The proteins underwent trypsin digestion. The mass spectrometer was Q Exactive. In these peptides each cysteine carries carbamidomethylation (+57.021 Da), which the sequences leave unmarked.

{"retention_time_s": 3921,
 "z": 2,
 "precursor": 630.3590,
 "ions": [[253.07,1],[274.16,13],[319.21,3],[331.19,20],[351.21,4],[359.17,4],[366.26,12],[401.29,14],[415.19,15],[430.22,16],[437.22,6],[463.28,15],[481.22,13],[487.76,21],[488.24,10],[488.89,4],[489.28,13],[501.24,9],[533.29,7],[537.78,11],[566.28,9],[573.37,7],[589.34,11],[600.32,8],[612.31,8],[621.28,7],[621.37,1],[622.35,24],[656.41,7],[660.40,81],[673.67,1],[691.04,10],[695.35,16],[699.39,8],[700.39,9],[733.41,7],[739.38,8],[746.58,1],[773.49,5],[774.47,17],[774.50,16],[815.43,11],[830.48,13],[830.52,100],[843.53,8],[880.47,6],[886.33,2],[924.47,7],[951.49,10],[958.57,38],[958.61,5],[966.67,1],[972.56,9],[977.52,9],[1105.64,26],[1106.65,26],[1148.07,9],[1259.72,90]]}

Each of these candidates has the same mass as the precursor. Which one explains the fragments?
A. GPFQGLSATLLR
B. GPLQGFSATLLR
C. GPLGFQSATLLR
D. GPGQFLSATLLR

A

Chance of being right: 0.99
Explained peaks:
a3 274.16
y3 401.29
b4 430.22
y5 573.37
b6 600.32
y6 660.40
y7 773.49
y8 830.52
y9 958.57
y10 1105.64
y10 isotope 1106.65
precursor 1259.72